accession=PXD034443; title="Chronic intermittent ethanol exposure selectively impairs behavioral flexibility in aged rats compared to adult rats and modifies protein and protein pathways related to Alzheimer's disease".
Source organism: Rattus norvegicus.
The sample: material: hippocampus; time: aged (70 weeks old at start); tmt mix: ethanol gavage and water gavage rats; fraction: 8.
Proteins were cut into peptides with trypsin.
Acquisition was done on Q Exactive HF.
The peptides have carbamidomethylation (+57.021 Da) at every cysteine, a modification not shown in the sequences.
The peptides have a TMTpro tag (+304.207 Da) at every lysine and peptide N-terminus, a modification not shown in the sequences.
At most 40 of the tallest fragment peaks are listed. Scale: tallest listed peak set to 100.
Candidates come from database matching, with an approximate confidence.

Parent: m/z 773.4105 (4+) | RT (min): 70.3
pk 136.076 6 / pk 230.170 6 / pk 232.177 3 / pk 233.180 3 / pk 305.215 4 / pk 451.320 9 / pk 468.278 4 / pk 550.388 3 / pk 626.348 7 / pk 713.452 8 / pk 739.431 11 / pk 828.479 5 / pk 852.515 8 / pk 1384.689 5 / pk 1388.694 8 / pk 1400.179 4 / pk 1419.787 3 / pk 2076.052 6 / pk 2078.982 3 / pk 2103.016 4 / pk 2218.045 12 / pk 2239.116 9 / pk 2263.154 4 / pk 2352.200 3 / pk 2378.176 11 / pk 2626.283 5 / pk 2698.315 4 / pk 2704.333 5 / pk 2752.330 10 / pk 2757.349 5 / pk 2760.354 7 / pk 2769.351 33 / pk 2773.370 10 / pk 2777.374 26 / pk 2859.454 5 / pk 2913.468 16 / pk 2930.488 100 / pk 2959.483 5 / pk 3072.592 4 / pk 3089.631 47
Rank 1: YGTLIYTNYENGKDDYVK plus a sodium ion in place of a proton (+21.982 Da), site not determined (prob. 90%)
Protein: Glutathione S-transferase P (Gstp1, P04906)
Ion assignments: imm Y (136.08); cleaved tag (305.22); y1+ (451.32); b1+ (468.28); y2+ (550.39); b3+ (626.35); y3+ (713.45); b4+ (739.43); y4+ (828.48); b5+ (852.52); y12+ (2076.05); y13+ (2239.12); b14+ (2263.15); y14+ (2352.20); b15+ (2378.18)